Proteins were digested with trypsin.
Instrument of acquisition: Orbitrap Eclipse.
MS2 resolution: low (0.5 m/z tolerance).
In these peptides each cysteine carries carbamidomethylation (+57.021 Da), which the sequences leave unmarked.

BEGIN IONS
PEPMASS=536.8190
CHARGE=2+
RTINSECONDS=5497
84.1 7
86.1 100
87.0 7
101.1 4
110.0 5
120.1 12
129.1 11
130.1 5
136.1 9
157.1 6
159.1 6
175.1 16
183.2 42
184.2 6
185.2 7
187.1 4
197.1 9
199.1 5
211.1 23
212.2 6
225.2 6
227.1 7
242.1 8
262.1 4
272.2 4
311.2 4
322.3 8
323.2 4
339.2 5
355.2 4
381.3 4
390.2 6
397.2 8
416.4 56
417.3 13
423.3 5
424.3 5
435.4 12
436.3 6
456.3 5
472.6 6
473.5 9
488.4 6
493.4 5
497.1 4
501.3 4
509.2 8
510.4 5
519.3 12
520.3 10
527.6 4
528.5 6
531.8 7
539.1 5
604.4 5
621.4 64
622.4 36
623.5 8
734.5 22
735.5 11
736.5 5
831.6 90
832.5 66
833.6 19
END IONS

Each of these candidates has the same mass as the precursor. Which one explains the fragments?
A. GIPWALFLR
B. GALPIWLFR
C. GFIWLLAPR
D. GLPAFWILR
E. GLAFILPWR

B
Matches among the b and y ions: 2 for A, 12 for B, 3 for C, 3 for D and 4 for E.

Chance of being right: 99%
Peak identities: y1 +R at 175.1, y2 +F at 322.3, y3 +L at 435.4, y4 +W at 621.4, y5 +I at 734.5, y6 +P at 831.6, y6^2 at 416.4, b2 +GA at 129.1, b3 +L at 242.1, b4 +P at 339.2, y1-18 at 157.1, y4-17 at 604.4, a2 at 101.1, a5 at 424.3, immonium L/I at 86.1, immonium F at 120.1, immonium W at 159.1, y5+i at 735.5